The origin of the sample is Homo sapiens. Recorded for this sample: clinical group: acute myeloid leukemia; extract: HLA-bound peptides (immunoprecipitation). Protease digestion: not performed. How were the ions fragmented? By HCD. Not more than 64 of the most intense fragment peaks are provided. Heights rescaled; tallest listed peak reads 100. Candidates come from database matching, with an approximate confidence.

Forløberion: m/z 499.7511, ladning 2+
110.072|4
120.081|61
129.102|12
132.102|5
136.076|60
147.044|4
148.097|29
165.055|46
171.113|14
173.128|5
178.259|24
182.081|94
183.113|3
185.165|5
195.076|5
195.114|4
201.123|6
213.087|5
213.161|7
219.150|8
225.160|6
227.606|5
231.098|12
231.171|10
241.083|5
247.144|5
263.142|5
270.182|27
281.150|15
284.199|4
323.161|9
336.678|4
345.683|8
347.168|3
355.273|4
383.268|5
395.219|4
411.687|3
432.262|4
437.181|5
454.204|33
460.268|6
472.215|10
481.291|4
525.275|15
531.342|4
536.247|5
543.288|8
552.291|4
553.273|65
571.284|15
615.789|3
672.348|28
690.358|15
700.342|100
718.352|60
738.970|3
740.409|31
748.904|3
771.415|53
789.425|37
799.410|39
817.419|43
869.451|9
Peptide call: EEGRVFVY [secure]
Modified residues: none; Elemental formula: C46H67N11O14; Mass error: +0.8 ppm; Explained intensity: 65%; Backbone bonds with an ion: 6 of 7; Source protein: Integrin alpha-4 (ITGA4, P13612); Protein's organism: Homo sapiens; Neutral mass: 997.488 Da; Stretches of unproven order: G3-R4
Peak identities: 120.081 [imm F]; 136.076 [imm Y]; 182.081 [y1+]; 219.150 [int. VF-CO]; 227.606 [b4-H2O++]; 231.098 [a2+]; 241.083 [b2-H2O+]; 247.144 [int. VF]; 281.150 [y2+]; 454.204 [b4-H2O+]; 460.268 [int. GRVF]; 472.215 [b4+]; 543.288 [a5+]; 553.273 [b5-H2O+]; 571.284 [b5+]; 690.358 [a6+]; 700.342 [b6-H2O+]; 718.352 [b6+]; 740.409 [y6+]; 789.425 [a7+]; 799.410 [b7-H2O+]; 817.419 [b7+]; 869.451 [y7+]